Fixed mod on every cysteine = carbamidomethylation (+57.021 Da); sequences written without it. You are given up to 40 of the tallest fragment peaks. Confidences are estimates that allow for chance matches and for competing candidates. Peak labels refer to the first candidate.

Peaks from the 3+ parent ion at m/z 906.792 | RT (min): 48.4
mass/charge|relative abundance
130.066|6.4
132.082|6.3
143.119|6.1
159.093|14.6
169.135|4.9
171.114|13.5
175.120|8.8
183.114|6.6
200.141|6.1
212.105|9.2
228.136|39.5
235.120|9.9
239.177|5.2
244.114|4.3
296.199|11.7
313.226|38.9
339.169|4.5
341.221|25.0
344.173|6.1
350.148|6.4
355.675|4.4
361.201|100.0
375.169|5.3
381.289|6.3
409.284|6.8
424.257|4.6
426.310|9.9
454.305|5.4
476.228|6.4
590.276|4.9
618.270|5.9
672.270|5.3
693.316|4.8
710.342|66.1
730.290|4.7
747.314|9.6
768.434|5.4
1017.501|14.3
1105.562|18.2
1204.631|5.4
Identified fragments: 143.12 is a2, 159.09 is W immonium, 171.11 is b2, 175.12 is y1, 200.14 is a3, 212.11 is PN internal, 228.14 is b3, 235.12 is PH internal, 313.23 is a4, 341.22 is b4, 344.17 is y2-NH3, 350.15 is PHD internal, 355.68 is y5(2+), 361.20 is y2, 375.17 is PNY internal, 426.31 is a5, 454.31 is b5, 476.23 is y3, 618.27 is PNYGW internal, 693.32 is y5-NH3, 710.34 is y5, 747.31 is PNYGWE internal, 768.43 is b8, 1017.50 is y8-NH3, 1105.56 is y9, 1204.63 is y10
Peptide matches:
#1 LGGLIQDAPNYGWEVAQPVPHDWR, very likely, 90%
Mods: none
Theoretical neutral mass: 2717.3350 Da
Cleavages seen: 11 of 23
Protein's organism: Homo sapiens
Neutral mass: 2717.354 Da

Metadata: Species of origin: Homo sapiens. The peptide ions were fragmented by HCD.